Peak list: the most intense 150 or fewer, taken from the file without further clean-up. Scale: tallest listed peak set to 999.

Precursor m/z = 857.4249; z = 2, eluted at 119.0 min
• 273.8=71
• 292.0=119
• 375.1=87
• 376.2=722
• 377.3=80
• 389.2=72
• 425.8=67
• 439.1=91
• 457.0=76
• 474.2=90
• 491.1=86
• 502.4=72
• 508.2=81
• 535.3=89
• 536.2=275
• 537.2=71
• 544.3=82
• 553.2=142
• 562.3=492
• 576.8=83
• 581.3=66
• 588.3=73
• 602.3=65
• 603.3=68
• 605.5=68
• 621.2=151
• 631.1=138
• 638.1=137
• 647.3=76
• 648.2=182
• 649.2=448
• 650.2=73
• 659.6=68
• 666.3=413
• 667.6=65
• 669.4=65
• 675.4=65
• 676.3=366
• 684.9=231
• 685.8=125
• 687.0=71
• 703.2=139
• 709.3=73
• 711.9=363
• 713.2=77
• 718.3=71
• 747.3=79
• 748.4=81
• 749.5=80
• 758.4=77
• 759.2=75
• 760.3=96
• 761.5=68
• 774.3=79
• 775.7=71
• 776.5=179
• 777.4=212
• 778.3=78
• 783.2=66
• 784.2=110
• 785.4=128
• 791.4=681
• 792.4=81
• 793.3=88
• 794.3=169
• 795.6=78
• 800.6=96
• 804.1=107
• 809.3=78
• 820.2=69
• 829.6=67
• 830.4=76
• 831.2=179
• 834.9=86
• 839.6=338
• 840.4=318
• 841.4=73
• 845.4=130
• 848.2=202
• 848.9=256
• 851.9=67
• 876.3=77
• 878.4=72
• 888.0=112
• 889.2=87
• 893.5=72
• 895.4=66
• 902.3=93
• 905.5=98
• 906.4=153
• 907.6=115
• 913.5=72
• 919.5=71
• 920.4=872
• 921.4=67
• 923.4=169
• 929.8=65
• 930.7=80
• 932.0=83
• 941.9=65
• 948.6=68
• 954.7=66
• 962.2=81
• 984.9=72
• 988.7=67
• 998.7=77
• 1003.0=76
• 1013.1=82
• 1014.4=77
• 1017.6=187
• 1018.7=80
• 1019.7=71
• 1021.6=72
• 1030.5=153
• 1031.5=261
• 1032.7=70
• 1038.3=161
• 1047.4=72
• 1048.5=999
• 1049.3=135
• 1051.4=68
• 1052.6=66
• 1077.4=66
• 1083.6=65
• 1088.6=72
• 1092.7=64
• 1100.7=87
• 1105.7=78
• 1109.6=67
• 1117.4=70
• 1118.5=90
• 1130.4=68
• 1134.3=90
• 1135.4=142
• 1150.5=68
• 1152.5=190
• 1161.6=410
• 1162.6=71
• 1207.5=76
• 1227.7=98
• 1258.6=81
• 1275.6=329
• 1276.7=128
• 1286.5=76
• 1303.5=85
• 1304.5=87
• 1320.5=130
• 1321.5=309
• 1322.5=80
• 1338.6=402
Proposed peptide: SGFFNLQEDNWK(tmt) (very high, 99%)
Elemental formula: C76[13C]4H113N18[15N]O23 | Monoisotopic mass: 1712.8361 Da | Mass error: -0.5 ppm | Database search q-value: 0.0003 | Source protein: Laminin subunit alpha-2 (LAMA2, P24043) | Residues: 502-513 | Organism: Homo sapiens
Fragment matches:
y1+: 376.2
y2+: 562.3
y3+: 676.3
y4+: 791.4
y5+: 920.4
y6+: 1048.5
y7+: 1161.6
y8+: 1275.6
y9++: 711.9
y10++: 785.4
b3+: 292.0
b4+: 439.1
b5+: 553.2
b6+: 666.3
b7+: 794.3
b8+: 923.4
b10+: 1152.5
b11+: 1338.6
y2-H2O+: 544.3
y6-H2O+: 1030.5
y6-NH3+: 1031.5
y8-NH3+: 1258.6
b5-NH3+: 536.2
b6-H2O+: 648.2
b6-NH3+: 649.2
b8-H2O+: 905.5
b8-NH3+: 906.4
b10-NH3+: 1135.4
b11-H2O+: 1320.5
b11-NH3+: 1321.5
a8+: 895.4
y1+ isotope: 377.3
b5-NH3+ isotope: 537.2
b6-NH3+ isotope: 650.2
y4+ isotope: 792.4
y5+ isotope: 921.4
y6+ isotope: 1049.3
y7+ isotope: 1162.6
y8+ isotope: 1276.7
b11-NH3+ isotope: 1322.5

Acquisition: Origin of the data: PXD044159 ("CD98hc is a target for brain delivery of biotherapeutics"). Organism: Homo sapiens. Protein cleavage by trypsin. Spectra were acquired by CID fragmentation; the instrument was Orbitrap Fusion. Fragment tolerance: 0.5 m/z.